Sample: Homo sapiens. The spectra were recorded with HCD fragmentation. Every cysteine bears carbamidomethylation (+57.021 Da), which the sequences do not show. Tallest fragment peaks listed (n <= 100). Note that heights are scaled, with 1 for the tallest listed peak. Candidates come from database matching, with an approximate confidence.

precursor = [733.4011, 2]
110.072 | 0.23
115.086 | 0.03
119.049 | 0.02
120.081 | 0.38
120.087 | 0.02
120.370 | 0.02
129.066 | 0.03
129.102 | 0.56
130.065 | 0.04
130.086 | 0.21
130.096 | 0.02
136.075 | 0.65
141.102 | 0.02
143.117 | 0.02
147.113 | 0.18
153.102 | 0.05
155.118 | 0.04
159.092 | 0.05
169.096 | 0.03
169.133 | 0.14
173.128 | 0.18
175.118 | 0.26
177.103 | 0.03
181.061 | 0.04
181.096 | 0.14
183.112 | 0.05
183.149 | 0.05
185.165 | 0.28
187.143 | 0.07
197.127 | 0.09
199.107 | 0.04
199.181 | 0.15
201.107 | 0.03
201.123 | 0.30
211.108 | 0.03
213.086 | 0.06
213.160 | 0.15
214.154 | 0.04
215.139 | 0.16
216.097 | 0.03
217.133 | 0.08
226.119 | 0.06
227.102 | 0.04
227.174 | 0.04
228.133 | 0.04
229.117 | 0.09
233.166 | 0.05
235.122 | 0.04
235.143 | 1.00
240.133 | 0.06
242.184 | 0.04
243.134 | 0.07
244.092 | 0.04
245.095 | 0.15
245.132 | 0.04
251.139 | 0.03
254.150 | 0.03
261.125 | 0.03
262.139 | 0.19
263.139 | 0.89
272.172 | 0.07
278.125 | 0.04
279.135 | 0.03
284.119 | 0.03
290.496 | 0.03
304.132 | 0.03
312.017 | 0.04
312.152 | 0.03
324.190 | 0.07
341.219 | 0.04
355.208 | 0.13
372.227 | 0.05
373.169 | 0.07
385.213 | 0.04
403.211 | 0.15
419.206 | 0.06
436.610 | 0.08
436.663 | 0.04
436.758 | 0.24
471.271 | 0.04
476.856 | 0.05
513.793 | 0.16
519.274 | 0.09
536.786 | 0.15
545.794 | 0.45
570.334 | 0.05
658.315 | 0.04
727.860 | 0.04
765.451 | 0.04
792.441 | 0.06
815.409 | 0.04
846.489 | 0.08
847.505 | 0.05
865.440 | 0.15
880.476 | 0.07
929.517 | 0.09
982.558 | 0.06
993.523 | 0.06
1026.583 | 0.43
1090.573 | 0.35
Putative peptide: YVLPM[+15.9949]LTIKEDK
Certainty: 99%
Modifications: oxidation on M5 | Bond coverage: 7 of 11 | Species: Homo sapiens | Observed mass: 1464.788 Da | Residues the ladder does not order: Y1-V2, L6-I8, K9-E10
Annotated peaks:
  147.113 y1
  262.139 y2
  519.274 y4
  846.489 y7
  993.523 y8
  1090.573 y9
  545.794 y9^2
  263.139 b2
  129.102 y1-H2O
  130.086 y1-NH3
  373.169 y3-H2O
  1026.583 y9-CH4SO
  513.793 y9-CH4SO^2
  536.786 y9-H2O^2
  245.132 b2-H2O
  929.517 b8-H2O
  235.143 a2
  136.075 Imm-Y